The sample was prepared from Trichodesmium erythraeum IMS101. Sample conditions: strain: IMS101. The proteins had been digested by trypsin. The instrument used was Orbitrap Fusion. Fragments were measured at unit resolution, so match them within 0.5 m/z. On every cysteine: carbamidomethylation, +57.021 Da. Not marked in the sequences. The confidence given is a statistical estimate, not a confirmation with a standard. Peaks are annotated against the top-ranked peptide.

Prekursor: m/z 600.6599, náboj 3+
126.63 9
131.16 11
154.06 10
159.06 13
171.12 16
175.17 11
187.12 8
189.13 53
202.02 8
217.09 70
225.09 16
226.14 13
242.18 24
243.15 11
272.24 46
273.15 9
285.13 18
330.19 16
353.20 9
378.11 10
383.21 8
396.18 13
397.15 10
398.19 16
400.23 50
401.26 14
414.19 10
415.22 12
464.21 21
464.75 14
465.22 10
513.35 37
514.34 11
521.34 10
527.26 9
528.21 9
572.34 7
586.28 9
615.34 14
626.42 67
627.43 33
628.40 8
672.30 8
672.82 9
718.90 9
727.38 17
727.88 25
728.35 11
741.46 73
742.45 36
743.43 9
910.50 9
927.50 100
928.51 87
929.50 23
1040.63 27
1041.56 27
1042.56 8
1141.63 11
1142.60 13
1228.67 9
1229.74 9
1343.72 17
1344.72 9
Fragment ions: 159.06 [Imm-W] | 175.17 [y1] | 189.13 [a2] | 217.09 [b2] | 272.24 [y2] | 330.19 [b3] | 383.21 [y3-NH3] | 400.23 [y3] | 401.26 [y3 isotope] | 464.21 [y7++] | 513.35 [y4] | 514.34 [y4 isotope] | 572.34 [b5] | 615.34 [y10++] | 626.42 [y5] | 627.43 [y5 isotope] | 672.30 [y11++] | 741.46 [y6] | 742.45 [y6 isotope] | 910.50 [y7-NH3] | 927.50 [y7] | 1040.63 [y8] | 1141.63 [y9] | 1228.67 [y10]
Ranked matches:
1. SELQNSTIWDLIKPR (99%)
Modifications: none
Elemental formula: C80H130N22O25
Precursor mass error: +0.1 ppm
Intensity explained: 56%
Backbone bonds with an ion: 13 of 14
Protein match: Sulfotransferase (Tery_2110, Q113H8)
Organism: Trichodesmium erythraeum
Measured neutral mass: 1798.958 Da